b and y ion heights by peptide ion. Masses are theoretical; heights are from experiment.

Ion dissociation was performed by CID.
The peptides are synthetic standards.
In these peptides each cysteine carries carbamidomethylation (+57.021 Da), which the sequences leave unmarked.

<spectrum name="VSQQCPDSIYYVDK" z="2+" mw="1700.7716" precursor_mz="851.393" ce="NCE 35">
<mz>262.140 315.166 361.208 443.225 444.229 501.743 524.271 550.269 603.255 687.335 694.314 700.308 758.343 800.419 801.859 815.335 887.451 902.367 1015.451 1099.531 1178.515 1259.561 1341.578 1387.620 1555.673 1602.710</mz>
<intensity>10 1 18 4 18 5 42 4 4 100 11 8 32 14 30 37 20 2 47 68 21 30 15 16 13 1</intensity>
<label>"y2+" "b3+" "y3+" "b4+" "y7++" "y8++" "y4+" "y9++" "b5+" "y5+" "y11++" "b6+" "y12++" "y6+" "y13++" "b7+" "y7+" "b8+" "b9+" "y9+" "b10+" "y10+" "b11+" "y11+" "b13+" "y13+"</label>
</spectrum>

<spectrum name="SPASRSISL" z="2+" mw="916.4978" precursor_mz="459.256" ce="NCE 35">
<mz>132.102 185.092 219.134 250.135 256.129 288.179 293.651 332.218 343.161 350.193 367.214 393.709 415.740 419.250 499.262 575.351 586.294 662.383 699.378 733.420 786.410 830.473</mz>
<intensity>4 21 58 1 17 2 2 3 4 12 16 74 77 5 9 12 9 43 100 55 20 1</intensity>
<label>"y1+" "b2+" "y2+" "b5++" "b3+" "y5++" "b6++" "y3+" "b4+" "b7++" "y7++" "b8++" "y8++" "y4+" "b5+" "y5+" "b6+" "y6+" "b7+" "y7+" "b8+" "y8+"</label>
</spectrum>

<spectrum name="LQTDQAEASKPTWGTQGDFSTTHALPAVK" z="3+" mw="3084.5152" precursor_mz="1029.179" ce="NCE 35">
<mz>299.700 317.218 343.198 368.229 414.271 458.225 469.277 512.793 527.355 585.293 586.283 586.327 598.392 643.841 657.320 672.351 728.857 735.451 736.381 757.368 786.363 786.904 815.415 836.499 857.400 900.432 908.455 937.547 944.432 1007.505 1071.553 1072.527 1074.995 1115.069 1125.519 1150.587 1169.580 1171.647 1176.043 1215.108 1244.572 1250.627 1270.627 1280.091 1286.674 1314.656 1336.633 1343.695 1372.170 1385.159 1420.678 1422.694 1456.707 1470.212 1471.754 1486.723 1513.728 1572.802 1614.776 1629.823 1742.834 1799.856 1815.902 1914.883</mz>
<intensity>1 1 5 3 30 3 2 4 12 1 14 14 13 3 6 13 6 10 5 1 15 15 13 16 10 15 33 24 14 100 21 9 2 27 3 40 3 18 5 40 8 47 4 29 8 15 91 32 32 3 10 57 12 25 6 1 6 2 4 4 1 2 3 6</intensity>
<label>"y6++" "y3+" "b3+" "y7++" "y4+" "b4+" "y9++" "y10++" "y5+" "b11++" "b5+" "y11++" "y6+" "y12++" "b6+" "y13++" "b13++" "y7+" "y14++" "b14++" "b7+" "y15++" "y16++" "y8+" "b8+" "b17++" "y17++" "y9+" "b9+" "y19++" "y20++" "b10+" "b20++" "y21++" "b21++" "y22++" "b11+" "y11+" "b22++" "y23++" "b23++" "y24++" "b12+" "b24++" "y12+" "y25++" "b25++" "y13+" "y26++" "b26++" "b27++" "y27++" "b13+" "b28++" "y14+" "y28++" "b14+" "y15+" "b15+" "y16+" "b16+" "b17+" "y17+" "b18+"</label>
</spectrum>

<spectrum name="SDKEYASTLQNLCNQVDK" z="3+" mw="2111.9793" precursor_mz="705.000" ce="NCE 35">
<mz>203.066 245.137 262.140 302.158 361.208 382.174 391.172 438.716 441.696 460.204 489.267 495.737 498.238 559.767 562.267 603.310 616.309 619.288 623.267 666.832 675.830 694.304 755.846 763.340 781.336 812.867 827.399 876.424 876.896 882.384 891.920 926.431 955.967 983.944 990.467 995.468 1118.526 1123.527 1237.570 1350.654 1653.790</mz>
<intensity>1 1 22 1 11 8 2 3 2 4 20 11 8 12 15 38 10 13 16 29 40 40 14 100 14 9 3 38 38 12 2 37 2 39 31 10 22 11 2 2 1</intensity>
<label>"b2+" "y4++" "y2+" "y5++" "y3+" "y6++" "b7++" "y7++" "b8++" "b4+" "y4+" "y8++" "b9++" "y9++" "b10++" "y5+" "y10++" "b11++" "b5+" "y11++" "b12++" "b6+" "b13++" "y6+" "b7+" "b14++" "y14++" "y7+" "b15++" "b8+" "y15++" "b16++" "y16++" "b17++" "y8+" "b9+" "y9+" "b10+" "b11+" "b12+" "y14+"</label>
</spectrum>

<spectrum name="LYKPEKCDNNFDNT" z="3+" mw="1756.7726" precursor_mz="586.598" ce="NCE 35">
<mz>203.128 234.108 251.655 277.155 316.176 349.135 380.224 405.250 460.239 496.204 502.302 517.752 564.225 574.774 610.247 631.345 631.795 677.272 705.330 724.290 741.320 759.440 762.843 819.865 839.317 919.471 999.347 1034.498 1148.541</mz>
<intensity>1 2 1 6 1 1 1 4 2 2 1 11 2 100 1 9 9 2 25 4 8 2 71 91 1 1 1 1 1</intensity>
<label>"b3++" "y2+" "b4++" "b2+" "b5++" "y3+" "b6++" "b3+" "b7++" "y4+" "b4+" "b8++" "y9++" "b9++" "y5+" "b5+" "b10++" "y11++" "b11++" "y6+" "y12++" "b6+" "b12++" "b13++" "y7+" "b7+" "y8+" "b8+" "b9+"</label>
</spectrum>

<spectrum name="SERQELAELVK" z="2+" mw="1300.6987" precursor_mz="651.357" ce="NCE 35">
<mz>246.181 359.265 372.188 373.183 401.239 407.706 465.269 472.228 488.308 501.242 528.770 543.319 559.345 578.304 630.284 672.429 743.368 801.472 814.405 929.530 943.448 1056.532 1085.631 1155.600</mz>
<intensity>9 25 4 6 3 2 10 23 17 10 33 42 15 9 59 16 32 5 23 5 94 100 5 100</intensity>
<label>"y2+" "y3+" "b6++" "b3+" "y7++" "b7++" "y8++" "b8++" "y4+" "b4+" "b9++" "y9++" "y5+" "b10++" "b5+" "y6+" "b6+" "y7+" "b7+" "y8+" "b8+" "b9+" "y9+" "b10+"</label>
</spectrum>

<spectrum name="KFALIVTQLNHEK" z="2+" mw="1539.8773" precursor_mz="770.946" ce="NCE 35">
<mz>276.155 276.171 347.208 384.704 387.250 413.214 435.227 451.279 460.292 527.257 541.304 573.376 633.364 633.372 640.341 672.444 697.893 706.898 773.492 869.448 901.551 968.516 1014.635 1081.600 1128.678 1194.684 1265.721 1265.736 1394.779 1412.790</mz>
<intensity>8 8 6 1 2 13 1 2 18 20 6 37 35 35 32 40 48 66 1 78 15 100 24 56 17 19 33 33 7 10</intensity>
<label>"y2+" "b2+" "b3+" "y6++" "b7++" "y3+" "y7++" "b8++" "b4+" "y4+" "y9++" "b5+" "y11++" "b11++" "y5+" "b6+" "b12++" "y12++" "b7+" "y7+" "b8+" "y8+" "b9+" "y9+" "b10+" "y10+" "y11+" "b11+" "b12+" "y12+"</label>
</spectrum>

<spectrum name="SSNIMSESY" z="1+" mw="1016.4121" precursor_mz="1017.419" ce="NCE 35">
<mz>289.114 398.156 402.198 485.188 533.239 616.228 620.271 729.312 749.313 836.345 843.355 930.387</mz>
<intensity>1 1 12 4 41 30 21 11 93 100 7 1</intensity>
<label>"b3+" "y3+" "b4+" "y4+" "b5+" "y5+" "b6+" "y6+" "b7+" "b8+" "y7+" "y8+"</label>
</spectrum>

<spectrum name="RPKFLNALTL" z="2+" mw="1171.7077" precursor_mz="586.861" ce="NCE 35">
<mz>233.150 254.161 321.708 346.234 378.729 382.256 414.248 417.271 460.284 470.790 508.811 521.314 529.325 531.314 642.409 644.398 756.452 791.466 827.489 919.561 940.573 1016.614 1041.620</mz>
<intensity>29 41 1 2 3 11 7 2 1 50 1 100 10 6 13 3 15 1 18 12 64 3 3</intensity>
<label>"y2+" "b2+" "b5++" "y3+" "b6++" "b3+" "b7++" "y4+" "y8++" "b8++" "y9++" "b9++" "b4+" "y5+" "b5+" "y6+" "b6+" "y7+" "b7+" "y8+" "b8+" "y9+" "b9+"</label>
</spectrum>

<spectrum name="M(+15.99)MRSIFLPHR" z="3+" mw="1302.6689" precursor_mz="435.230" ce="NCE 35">
<mz>156.593 175.119 205.119 218.096 261.612 261.661 312.178 318.154 335.195 391.688 391.737 409.231 435.184 435.253 448.230 496.756 513.304 522.216 522.315 565.286 635.300 669.383 782.369 782.467 869.499 895.453</mz>
<intensity>1 18 14 1 12 12 6 6 8 11 11 100 1 1 7 2 2 18 18 4 8 10 13 13 1 6</intensity>
<label>"y2++" "y1+" "y3++" "b3++" "b4++" "y4++" "y2+" "b5++" "y5++" "b6++" "y6++" "y3+" "b3+" "y7++" "b7++" "b8++" "y8++" "b4+" "y4+" "b9++" "b5+" "y5+" "b6+" "y6+" "y7+" "b7+"</label>
</spectrum>

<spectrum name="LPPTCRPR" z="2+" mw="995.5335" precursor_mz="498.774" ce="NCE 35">
<mz>175.119 211.144 272.172 294.655 308.197 345.179 363.192 393.706 409.245 411.718 428.273 442.232 569.275 588.303 689.351 725.376 786.404 822.429 883.457</mz>
<intensity>11 6 16 4 2 5 4 30 1 10 10 100 5 11 8 5 39 4 2</intensity>
<label>"y1+" "b2+" "y2+" "y4++" "b3+" "y5++" "b6++" "y6++" "b4+" "b7++" "y3+" "y7++" "b5+" "y4+" "y5+" "b6+" "y6+" "b7+" "y7+"</label>
</spectrum>